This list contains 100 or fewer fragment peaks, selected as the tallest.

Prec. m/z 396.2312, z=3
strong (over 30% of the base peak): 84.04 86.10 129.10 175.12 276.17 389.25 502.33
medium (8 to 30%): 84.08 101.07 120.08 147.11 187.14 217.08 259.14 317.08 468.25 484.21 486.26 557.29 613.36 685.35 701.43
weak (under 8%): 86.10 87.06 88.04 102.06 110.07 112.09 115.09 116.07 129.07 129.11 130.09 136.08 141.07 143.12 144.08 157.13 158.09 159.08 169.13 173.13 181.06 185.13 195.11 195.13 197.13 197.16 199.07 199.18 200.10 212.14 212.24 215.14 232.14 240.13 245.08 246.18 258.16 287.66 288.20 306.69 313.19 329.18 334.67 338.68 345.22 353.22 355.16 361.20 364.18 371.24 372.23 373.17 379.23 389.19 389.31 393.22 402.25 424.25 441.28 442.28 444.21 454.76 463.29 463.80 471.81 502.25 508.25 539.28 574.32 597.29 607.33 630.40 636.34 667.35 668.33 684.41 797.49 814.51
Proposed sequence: DEKLAQLITR
Posterior probability: 50%
Could also be: DEKLAQIITR (50%)
Identified fragments (best match):
ion	m/z
imm(L/I)	86.10
y3	389.25
y2	276.17
y4	502.33
y1	175.12
imm(E-H2O)	84.04
int. IT-CO	187.14
imm(K-NH3)	84.08
imm(Q)	101.07
y5-NH3	613.36
b5	557.29
a2	217.08
b4	486.26
y2-NH3	259.14
b4-H2O	468.25
b6	685.35
y6	701.43
b2	245.08
b3	373.17
a1	88.04
y5	630.40
imm(E)	102.06
int. IT-H2O	197.13
y3^2+	195.13
int. KLAQ	441.28
y5-H2O^2+	306.69
y1-NH3	158.09
int. IT	215.14
b6-NH3	668.33
y7-NH3	797.49
y6-NH3	684.41
y8^2+	471.81
b3-H2O	355.16
imm(R-NH3)	112.09
int. LAQ	313.19
y3-H2O	371.24
int. AQ	200.10
y3-NH3	372.23
y8-NH3^2+	463.29
b5-H2O	539.28
b6-NH3^2+	334.67
y7	814.51
imm(R)	129.11
int. LA	185.13
int. LA-CO	157.13
y2-H2O	258.16

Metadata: The sample was sourced from Mus musculus. The enzyme used for digestion was trypsin. Instrument: Q Exactive HF; fragmentation: HCD.